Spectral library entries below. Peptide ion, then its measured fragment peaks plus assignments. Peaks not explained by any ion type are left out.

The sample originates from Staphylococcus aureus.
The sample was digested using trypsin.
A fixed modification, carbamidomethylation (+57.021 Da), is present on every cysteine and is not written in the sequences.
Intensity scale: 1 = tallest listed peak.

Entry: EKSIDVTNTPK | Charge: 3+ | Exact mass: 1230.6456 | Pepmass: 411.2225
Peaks
86.097; 1.00 (imm(L/I))
88.040; 0.10 (imm(D))
129.102; 0.97 (y1-H2O)
130.086; 0.11 (y1-NH3)
147.113; 0.20 (y1)
226.155; 0.05 (y2-H2O)
240.134; 0.16 (b2-H2O)
244.166; 0.42 (y2)
327.166; 0.07 (b3-H2O)
345.215; 0.09 (y3)
440.251; 0.10 (b4-H2O)
441.249; 0.09 (y4-H2O)
459.257; 0.18 (y4)
542.294; 0.07 (y5-H2O)
555.277; 0.17 (b5-H2O)
560.304; 0.50 (y5)
573.287; 0.16 (b5)
Match probability: 0.99

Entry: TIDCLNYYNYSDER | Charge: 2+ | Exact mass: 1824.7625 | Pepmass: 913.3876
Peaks
133.043; 0.11 (imm(C(cam)))
175.119; 0.20 (y1)
187.144; 1.00 (a2)
215.139; 0.35 (b2)
276.064; 0.31 (int. DC)
304.160; 0.60 (y2)
330.167; 0.11 (b3)
389.152; 0.14 (int. IDC)
506.222; 0.23 (y4)
669.284; 0.38 (y5)
783.327; 0.38 (y6)
946.386; 0.79 (y7)
1109.447; 0.51 (y8)
1223.496; 0.99 (y9)
1336.583; 0.38 (y10)
1496.618; 0.16 (y11)
1497.617; 0.17 (y11 iso1)
1611.650; 0.50 (y12)
Match probability: 0.99

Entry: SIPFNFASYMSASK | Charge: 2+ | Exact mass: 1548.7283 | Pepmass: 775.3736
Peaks
120.081; 0.26 (imm(F))
129.103; 0.29 (y1-H2O)
130.087; 0.07 (y1-NH3)
136.076; 0.15 (imm(Y))
147.113; 0.17 (y1)
173.129; 0.83 (a2)
201.124; 0.14 (b2)
217.134; 1.00 (int. PF-CO)
234.124; 0.09 (int. FN-CO)
234.146; 0.16 (y2)
245.129; 0.62 (int. PF)
262.119; 0.20 (int. FN)
305.183; 0.09 (y3)
359.173; 0.59 (int. PFN)
377.147; 0.09 (int. MSAS)
392.214; 0.23 (y4)
506.242; 0.16 (int. PFNF)
523.256; 0.22 (y5)
577.278; 0.10 (int. PFNFA)
666.311; 0.08 (y12-H2O(2+))
666.802; 0.18 (y12-NH3(2+))
675.315; 0.66 (y12(2+))
686.320; 0.18 (y6)
773.353; 0.47 (y7)
844.390; 0.67 (y8)
991.458; 0.44 (y9)
1087.487; 0.05 (y10-H2O)
1088.484; 0.07 (y10-NH3)
1105.501; 0.97 (y10)
1252.571; 0.44 (y11)
1349.630; 0.32 (y12)
Match probability: 0.99

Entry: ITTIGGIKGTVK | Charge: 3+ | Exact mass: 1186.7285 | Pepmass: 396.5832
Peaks
84.081; 0.16 (imm(K-NH3))
86.097; 1.00 (imm(L/I))
129.103; 0.24 (y1-H2O)
130.087; 0.10 (y1-NH3)
143.118; 0.04 (int. IG-CO)
147.113; 0.11 (y1)
171.113; 0.06 (int. IG)
175.108; 0.04 (int. TT-CO)
183.114; 0.02 (int. TV-H2O)
185.092; 0.03 (int. TT-H2O)
186.124; 0.03 (int. KG)
187.144; 0.21 (a2)
197.129; 0.03 (b2-H2O)
201.124; 0.14 (int. TV)
203.103; 0.05 (int. TT)
215.139; 0.06 (b2)
380.240; 0.05 (y8(2+))
404.250; 0.03 (y4)
436.781; 0.05 (y9(2+))
463.274; 0.03 (b10-NH3(2+))
487.310; 0.03 (y10(2+))
532.342; 0.02 (y5)
537.828; 0.07 (y11(2+))
741.457; 0.02 (y8-H2O)
759.473; 0.16 (y8)
872.556; 0.04 (y9)
Match probability: 0.99

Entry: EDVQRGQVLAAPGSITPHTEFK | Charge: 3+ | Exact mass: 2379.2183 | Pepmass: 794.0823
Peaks
294.181; 0.12 (y2)
448.220; 0.15 (b8-NH3(2+))
456.734; 0.18 (b8(2+))
513.274; 0.16 (b9(2+))
548.789; 0.11 (b10(2+))
607.316; 0.34 (y11(2+))
758.377; 0.48 (y6)
859.424; 0.23 (y7)
912.452; 0.43 (b8)
920.478; 0.18 (b18-NH3(2+))
972.501; 0.11 (y8)
1025.538; 0.13 (b9)
1059.534; 0.19 (y9)
1096.573; 0.24 (b10)
1116.575; 0.25 (y10)
1117.560; 0.17 (b21(2+))
1139.608; 0.32 (a11)
1167.617; 0.75 (b11)
1213.620; 1.00 (y11)
1284.656; 0.11 (y12)
Match probability: 0.98

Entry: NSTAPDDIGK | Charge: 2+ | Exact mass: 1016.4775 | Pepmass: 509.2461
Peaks
74.061; 0.16 (imm(T))
84.081; 1.00 (imm(K-NH3))
86.097; 0.10 (imm(L/I))
87.056; 0.18 (a1)
88.040; 0.18 (imm(D))
101.108; 0.08 (imm(K))
129.102; 0.99 (y1-H2O)
130.087; 0.18 (y1-NH3)
147.113; 0.38 (y1)
174.088; 0.36 (a2)
202.082; 0.30 (b2)
204.134; 0.16 (y2)
285.119; 0.21 (b3-H2O)
317.218; 0.19 (y3)
322.666; 0.22 (y6(2+))
328.114; 0.16 (int. PDD)
356.156; 0.07 (b4-H2O)
357.177; 0.04 (int. STAP)
432.247; 0.17 (y4)
441.197; 0.10 (int. PDDI)
626.311; 0.06 (y6-H2O)
644.325; 0.72 (y6)
715.363; 0.27 (y7)
816.411; 0.16 (y8)
Match probability: 0.99